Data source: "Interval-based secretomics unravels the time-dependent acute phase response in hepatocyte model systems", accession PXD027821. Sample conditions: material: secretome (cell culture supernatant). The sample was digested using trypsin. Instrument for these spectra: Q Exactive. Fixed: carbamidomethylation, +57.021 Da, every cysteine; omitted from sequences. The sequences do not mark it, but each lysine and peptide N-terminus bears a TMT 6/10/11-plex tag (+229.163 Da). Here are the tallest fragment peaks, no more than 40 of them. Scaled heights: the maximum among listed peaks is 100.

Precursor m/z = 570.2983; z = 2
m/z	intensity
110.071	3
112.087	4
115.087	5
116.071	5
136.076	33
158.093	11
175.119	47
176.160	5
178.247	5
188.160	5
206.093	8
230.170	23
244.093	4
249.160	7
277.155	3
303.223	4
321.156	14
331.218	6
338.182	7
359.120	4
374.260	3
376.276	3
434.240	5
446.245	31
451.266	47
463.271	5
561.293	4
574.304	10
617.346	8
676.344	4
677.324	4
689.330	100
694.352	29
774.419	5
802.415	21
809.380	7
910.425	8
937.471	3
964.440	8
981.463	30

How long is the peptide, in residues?
7 residues long.

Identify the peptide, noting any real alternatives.
TDQDLYR
ID confidence: confident

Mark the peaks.
Imm-R-NH3 = 112.087 | Imm-Y = 136.076 | y1-NH3 = 158.093 | y1 = 175.119 | intact tag = 230.170 | int DQ = 244.093 | int LY-CO = 249.160 | int LY = 277.155 | a1 = 303.223 | y2-NH3 = 321.156 | b1 = 331.218 | y2 = 338.182 | int DQD = 359.120 | y3-NH3 = 434.240 | b2 = 446.245 | y3 = 451.266 | p-H2O^2+ = 561.293 | b3 = 574.304 | y5-H2O = 676.344 | y5-NH3 = 677.324 | b4 = 689.330 | y5 = 694.352 | a5 = 774.419 | b5 = 802.415 | y6 = 809.380

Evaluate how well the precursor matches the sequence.
Error -0.1 ppm vs. calculated m/z 570.2983.